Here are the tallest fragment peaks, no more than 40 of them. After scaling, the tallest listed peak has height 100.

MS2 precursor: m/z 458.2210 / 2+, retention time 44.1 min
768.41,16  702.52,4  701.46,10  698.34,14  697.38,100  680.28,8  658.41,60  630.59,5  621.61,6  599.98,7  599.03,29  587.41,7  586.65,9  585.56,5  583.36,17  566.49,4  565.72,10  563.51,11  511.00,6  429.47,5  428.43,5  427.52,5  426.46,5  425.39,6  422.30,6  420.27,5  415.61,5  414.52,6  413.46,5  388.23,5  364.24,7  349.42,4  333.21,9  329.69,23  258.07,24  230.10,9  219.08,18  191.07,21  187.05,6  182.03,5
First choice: FANMYAAK, 95%
Mods: none | Molecular formula: C42H62N10O11S | Monoisotopic mass: 914.4320 Da | Precursor mass error: -5.0 ppm | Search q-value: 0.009 | Observed mass: 914.427 Da
Explained peaks:
768.41,16 [y7]  702.52,4 [none]  701.46,10 [none]  698.34,14 [b6]  697.38,100 [y6]  680.28,8 [none]  658.41,60 [none]  630.59,5 [none]  621.61,6 [none]  599.98,7 [none]  599.03,29 [none]  587.41,7 [none]  586.65,9 [none]  585.56,5 [none]  583.36,17 [y5]  566.49,4 [none]  565.72,10 [none]  563.51,11 [none]  511.00,6 [none]  429.47,5 [none]  428.43,5 [none]  427.52,5 [none]  426.46,5 [none]  425.39,6 [none]  422.30,6 [none]  420.27,5 [none]  415.61,5 [none]  414.52,6 [none]  413.46,5 [none]  388.23,5 [none]  364.24,7 [none]  349.42,4 [none]  333.21,9 [b3]  329.69,23 [none]  258.07,24 [none]  230.10,9 [none]  219.08,18 [b2]  191.07,21 [a2]  187.05,6 [none]  182.03,5 [none]

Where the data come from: Recorded for this sample: organism: Lotmaria passim; material: extracellular polymeric substances with extracellular vesicles from promastigotes; time: late-log phase; extract: 100,000 x g ultracentrifugation pellet, in-gel trypsin digest. Protein cleavage by trypsin. Tandem mass spectra were obtained on LTQ Orbitrap Velos by means of CID fragmentation. Expect fragment mass errors of up to 0.5 m/z.